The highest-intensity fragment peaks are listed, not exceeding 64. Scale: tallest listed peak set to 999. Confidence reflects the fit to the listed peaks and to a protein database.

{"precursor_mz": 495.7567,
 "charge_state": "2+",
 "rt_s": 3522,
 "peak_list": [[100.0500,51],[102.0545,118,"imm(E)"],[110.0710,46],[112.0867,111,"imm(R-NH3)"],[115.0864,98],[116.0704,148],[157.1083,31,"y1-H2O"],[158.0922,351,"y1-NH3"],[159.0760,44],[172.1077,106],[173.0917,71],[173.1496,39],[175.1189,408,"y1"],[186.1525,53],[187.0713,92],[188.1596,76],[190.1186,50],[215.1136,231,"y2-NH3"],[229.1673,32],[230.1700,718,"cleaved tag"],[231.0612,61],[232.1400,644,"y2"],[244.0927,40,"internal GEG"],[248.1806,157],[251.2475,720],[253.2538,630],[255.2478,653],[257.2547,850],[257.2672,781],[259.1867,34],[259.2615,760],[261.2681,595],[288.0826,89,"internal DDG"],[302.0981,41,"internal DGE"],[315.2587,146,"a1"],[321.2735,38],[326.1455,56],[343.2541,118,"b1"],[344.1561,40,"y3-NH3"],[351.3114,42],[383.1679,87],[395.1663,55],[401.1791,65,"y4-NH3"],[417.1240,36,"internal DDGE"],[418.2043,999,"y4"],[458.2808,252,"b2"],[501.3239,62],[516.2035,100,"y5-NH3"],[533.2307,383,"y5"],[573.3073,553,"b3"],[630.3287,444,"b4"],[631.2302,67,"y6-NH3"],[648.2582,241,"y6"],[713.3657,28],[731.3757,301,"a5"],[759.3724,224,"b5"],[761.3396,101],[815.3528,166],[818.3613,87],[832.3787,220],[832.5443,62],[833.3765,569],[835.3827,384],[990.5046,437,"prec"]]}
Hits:
  [+229.1629]-IDDGEGR (confidence 90%)
Mods: a TMT 6/10/11-plex tag on the N-terminus; Theoretical neutral mass: 989.4981 Da; Mass error: +0.8 ppm; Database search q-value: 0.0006; Residues the ladder does not order: none

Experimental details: The sample was taken from Mytilus galloprovincialis. The proteins had been digested by trypsin. MS/MS acquired on LTQ Orbitrap Elite.